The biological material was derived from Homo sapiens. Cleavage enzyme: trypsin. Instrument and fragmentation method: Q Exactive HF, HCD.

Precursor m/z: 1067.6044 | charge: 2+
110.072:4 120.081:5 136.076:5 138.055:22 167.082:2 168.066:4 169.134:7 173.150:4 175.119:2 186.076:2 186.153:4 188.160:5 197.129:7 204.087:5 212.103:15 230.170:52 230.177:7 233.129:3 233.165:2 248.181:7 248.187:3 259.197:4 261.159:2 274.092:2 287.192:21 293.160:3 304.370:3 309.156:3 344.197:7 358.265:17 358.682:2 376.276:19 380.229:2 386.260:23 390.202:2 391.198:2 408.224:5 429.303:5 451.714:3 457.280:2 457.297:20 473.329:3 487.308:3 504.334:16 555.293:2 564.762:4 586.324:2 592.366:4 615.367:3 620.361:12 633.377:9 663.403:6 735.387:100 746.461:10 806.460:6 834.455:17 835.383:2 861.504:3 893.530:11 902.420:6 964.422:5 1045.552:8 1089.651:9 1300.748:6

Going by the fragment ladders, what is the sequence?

Precursor m/z 1067.6044, charge 2+, neutral mass 2133.194 Da.

Reading the y ions from the C-terminus, with water plus a proton (19.018) as the start:
y1 376.276: +357.258 = K(+229.16)
y2 504.334: +128.058 = Q
y3 633.377: +129.043 = E
y4 746.461: +113.084 = L/I
y5 893.530: +147.069 = F
y7 1089.651: +196.121 = tentatively P + V, order unknown
y9 1300.748: +211.097 = tentatively N + P, order unknown
What remains between the final y ion and the whole peptide (MH+)? 833.45 = a gap, not read here

Start at 1.007 (a proton) and follow the b series from the N-terminus:
b1 287.192: +286.185 = G with the terminal +229.16
b2 386.260: +99.068 = V
b3 457.297: +71.037 = A
b4 620.361: +163.064 = Y
b5 735.387: +115.026 = D
b6 834.455: +99.068 = V
b8 1045.552: +211.097 = tentatively N + P, order unknown

The steps fix [+229.1629]-GVAYDV[211.097 Da][196.121 Da]FLEQK[+229.1629], where a mass stands for residues that they leave open. L = Leu or Ile.

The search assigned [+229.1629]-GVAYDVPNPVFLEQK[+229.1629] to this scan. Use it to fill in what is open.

211.097 Da is PN, whose residues add up to 211.096.
196.121 Da is PV, whose residues add up to 196.121.
The whole peptide comes to 2133.188 Da, against 2133.194 measured.

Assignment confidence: very high, 99%
Annotated peaks: {"376.276": "y1 +K[+229.1629]", "504.334": "y2 +Q", "633.377": "y3 +E", "746.461": "y4 +L", "893.530": "y5 +F", "1089.651": "y7 +PV", "1300.748": "y9 +PN", "287.192": "b1 +[+229.1629]-G", "386.260": "b2 +V", "457.297": "b3 +A", "620.361": "b4 +Y", "735.387": "b5 +D", "834.455": "b6 +V", "1045.552": "b8 +PN", "487.308": "y2-NH3", "615.367": "y3-H2O", "259.197": "a1", "358.265": "a2", "429.303": "a3", "592.366": "a4", "806.460": "a6", "169.134": "internal-VP-CO", "197.129": "internal-VP", "212.103": "internal-PN", "233.165": "internal-FL-CO", "261.159": "internal-FL", "309.156": "internal-PNP", "344.197": "internal-PVF", "390.202": "internal-FLE", "408.224": "internal-VPNP", "457.280": "internal-PVFL", "555.293": "internal-PNPVF", "586.324": "internal-PVFLE", "120.081": "Imm-F", "136.076": "Imm-Y", "230.170": "cleaved tag"}